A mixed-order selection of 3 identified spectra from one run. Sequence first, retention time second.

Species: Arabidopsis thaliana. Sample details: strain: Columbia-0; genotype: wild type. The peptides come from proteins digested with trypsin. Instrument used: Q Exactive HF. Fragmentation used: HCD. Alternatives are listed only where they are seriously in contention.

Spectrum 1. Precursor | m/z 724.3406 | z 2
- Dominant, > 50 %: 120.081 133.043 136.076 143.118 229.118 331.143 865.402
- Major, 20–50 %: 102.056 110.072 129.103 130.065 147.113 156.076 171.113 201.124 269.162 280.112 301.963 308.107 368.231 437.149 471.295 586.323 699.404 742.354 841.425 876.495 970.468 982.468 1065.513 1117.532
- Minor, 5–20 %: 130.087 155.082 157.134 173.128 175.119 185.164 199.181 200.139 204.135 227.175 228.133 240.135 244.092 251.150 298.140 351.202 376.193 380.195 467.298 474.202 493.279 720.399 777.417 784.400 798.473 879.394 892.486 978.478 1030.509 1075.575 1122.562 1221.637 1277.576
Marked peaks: 102.056 is imm. E | 110.072 is imm. H | 120.081 is imm. F | 133.043 is imm. C(cam) | 143.118 is a2 | 156.076 is y1 | 171.113 is b2 | 251.150 is y2-H2O | 269.162 is y2 | 331.143 is b3 | 368.231 is y3 | 437.149 is C[+57.0215]FE internal | 467.298 is y4 | 474.202 is VC[+57.0215]DV internal | 742.354 is y6 | 841.425 is y7 | 970.468 is y8 | 1117.532 is y9 | 1277.576 is y10
Matches:
* GIC[+57.0215]FEVC[+57.0215]DVVLH | 99%
Retention time: 95.8 min

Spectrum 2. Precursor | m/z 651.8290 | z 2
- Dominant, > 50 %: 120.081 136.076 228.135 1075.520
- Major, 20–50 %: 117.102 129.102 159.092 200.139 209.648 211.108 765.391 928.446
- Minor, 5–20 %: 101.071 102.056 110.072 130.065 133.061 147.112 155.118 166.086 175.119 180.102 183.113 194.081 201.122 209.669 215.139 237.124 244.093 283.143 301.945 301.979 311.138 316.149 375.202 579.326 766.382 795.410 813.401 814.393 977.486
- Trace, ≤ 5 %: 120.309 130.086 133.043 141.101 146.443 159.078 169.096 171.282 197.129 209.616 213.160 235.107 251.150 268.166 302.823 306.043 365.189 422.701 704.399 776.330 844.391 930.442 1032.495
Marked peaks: 101.071 is imm. Q | 120.081 is imm. F | 136.076 is imm. Y | 159.092 is imm. W | 175.119 is y1 | 197.129 is TI-H2O internal | 200.139 is a2 | 211.108 is b2-NH3 | 215.139 is TI internal | 228.135 is b2 | 283.143 is FY-CO internal | 311.138 is FY internal | 365.189 is y2 | 375.202 is b3 | 579.326 is y4 | 765.391 is y6 | 928.446 is y7 | 1075.520 is y8
Matches:
* VQFYDATIW[+3.9949]R | 90%
Retention time: 84.8 min

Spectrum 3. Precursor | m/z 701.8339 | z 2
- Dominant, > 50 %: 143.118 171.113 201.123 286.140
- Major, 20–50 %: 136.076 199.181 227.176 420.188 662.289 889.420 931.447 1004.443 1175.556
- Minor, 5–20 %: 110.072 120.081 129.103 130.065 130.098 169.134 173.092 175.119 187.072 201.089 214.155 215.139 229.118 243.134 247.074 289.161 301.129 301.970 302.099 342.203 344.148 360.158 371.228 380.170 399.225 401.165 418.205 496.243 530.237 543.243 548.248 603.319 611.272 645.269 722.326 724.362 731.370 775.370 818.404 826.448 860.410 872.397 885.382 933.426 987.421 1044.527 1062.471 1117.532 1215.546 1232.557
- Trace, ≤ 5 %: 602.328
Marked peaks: 110.072 is imm. H | 136.076 is imm. Y | 143.118 is a2 | 171.113 is b2 | 201.123 is LD-CO internal | 229.118 is LD internal | 286.140 is b3 | 301.129 is HY internal | 342.203 is LDI internal | 344.148 is DID internal | 371.228 is a4 | 380.170 is NQH internal | 399.225 is b4 | 420.188 is y3 | 496.243 is b5-H2O | 530.237 is y4-H2O | 548.248 is y4 | 611.272 is b6-NH3 | 645.269 is y5-NH3 | 662.289 is y5 | 775.370 is y6 | 872.397 is y7-NH3 | 889.420 is y7 | 987.421 is y8-NH3 | 1004.443 is y8 | 1117.532 is y9 | 1232.557 is y10
Matches:
* GLDIDNLNQHYT | 99%
Retention time: 70.8 min